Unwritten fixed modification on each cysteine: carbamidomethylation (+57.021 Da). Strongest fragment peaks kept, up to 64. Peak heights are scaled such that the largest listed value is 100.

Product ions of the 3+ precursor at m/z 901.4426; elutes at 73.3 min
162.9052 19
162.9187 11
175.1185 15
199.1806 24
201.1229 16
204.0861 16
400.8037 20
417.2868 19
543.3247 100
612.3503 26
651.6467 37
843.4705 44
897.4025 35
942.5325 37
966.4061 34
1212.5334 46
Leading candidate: (-17.03)-QGTFHSQQSLDYGSQLVGGVSPGKGGK (0.60)
Measured neutral mass: 2701.306 Da
Peak identities:
y6 543.32
b11 1212.53
y10 843.47
y11 942.53
b8 897.40
b9-H2O 966.41
y7-H2O 612.35
int. SL 201.12

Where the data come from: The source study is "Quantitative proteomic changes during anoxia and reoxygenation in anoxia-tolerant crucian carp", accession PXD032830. Protein digestion was performed with trypsin. Instrument of acquisition: Q Exactive.